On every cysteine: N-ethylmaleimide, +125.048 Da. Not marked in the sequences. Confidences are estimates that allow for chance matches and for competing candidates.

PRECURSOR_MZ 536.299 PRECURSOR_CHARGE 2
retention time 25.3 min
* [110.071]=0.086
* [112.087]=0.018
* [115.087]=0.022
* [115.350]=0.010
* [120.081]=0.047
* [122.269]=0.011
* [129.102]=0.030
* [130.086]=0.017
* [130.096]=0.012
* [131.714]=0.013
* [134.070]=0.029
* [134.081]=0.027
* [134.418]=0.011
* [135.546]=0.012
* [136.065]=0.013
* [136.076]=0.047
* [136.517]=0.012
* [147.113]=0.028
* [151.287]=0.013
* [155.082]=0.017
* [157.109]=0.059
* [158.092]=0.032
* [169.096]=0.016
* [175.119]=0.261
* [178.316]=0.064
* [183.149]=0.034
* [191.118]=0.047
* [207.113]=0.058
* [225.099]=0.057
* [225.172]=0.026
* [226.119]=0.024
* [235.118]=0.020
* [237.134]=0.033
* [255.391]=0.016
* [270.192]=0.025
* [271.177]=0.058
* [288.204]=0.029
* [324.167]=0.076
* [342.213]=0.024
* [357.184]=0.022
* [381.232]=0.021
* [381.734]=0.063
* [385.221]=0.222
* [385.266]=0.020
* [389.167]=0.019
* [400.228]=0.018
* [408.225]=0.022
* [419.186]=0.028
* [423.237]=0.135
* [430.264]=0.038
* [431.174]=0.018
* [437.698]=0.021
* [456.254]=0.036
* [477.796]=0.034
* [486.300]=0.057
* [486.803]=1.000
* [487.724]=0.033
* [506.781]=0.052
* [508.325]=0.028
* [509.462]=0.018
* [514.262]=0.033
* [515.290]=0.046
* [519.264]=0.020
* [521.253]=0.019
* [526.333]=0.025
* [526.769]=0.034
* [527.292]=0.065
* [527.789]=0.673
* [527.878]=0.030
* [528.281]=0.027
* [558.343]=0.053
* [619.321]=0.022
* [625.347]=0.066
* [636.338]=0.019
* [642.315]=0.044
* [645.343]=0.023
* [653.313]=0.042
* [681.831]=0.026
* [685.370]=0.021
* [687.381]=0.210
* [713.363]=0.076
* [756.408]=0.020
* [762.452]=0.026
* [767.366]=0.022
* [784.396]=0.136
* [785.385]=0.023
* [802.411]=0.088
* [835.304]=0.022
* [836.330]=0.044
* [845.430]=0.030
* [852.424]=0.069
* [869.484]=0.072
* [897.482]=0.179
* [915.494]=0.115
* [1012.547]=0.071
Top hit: RLDEQAALR (99%)
Modified residues: none | Chemical formula: C44H78N16O15 | Calculated mass: 1070.5833 Da | Share of listed intensity explained: 44% | Bond coverage: 8 of 8 | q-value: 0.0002 | Order taken from the database: none
Ions assigned: precursor-NH3 2+ 527.789, y(1) 175.119, b(3) 385.221, y(6) 687.381, b(8) 897.482, b(7) 784.396, y(8) 915.494, y(7) 802.411, b(6) 713.363, a(8) 869.484, precursor-H2O 2+ 527.292, y(1)-H2O 157.109, y(2)-NH3 271.177, y(5) 558.343, b(5) 642.315, b(4) 514.262, y(1)-NH3 158.092, y(2) 288.204, b(2) 270.192, y(3)-NH3 342.213, y(7)-NH3 785.385, b(7)-NH3 767.366, b(6) 2+ 357.184, a(6) 685.370, a(7) 756.408, immonium R-NH3 112.087

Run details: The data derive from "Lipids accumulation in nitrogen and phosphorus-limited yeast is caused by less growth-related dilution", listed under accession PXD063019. The study covers Yarrowia lipolytica and Rhodotorula toruloides. Experimental condition: strain: IFO0880; material: cells; method: label-free data-dependent acquisition, Orbitrap Fusion Lumos. Enzyme used for proteolysis: trypsin. The fragments were produced by HCD.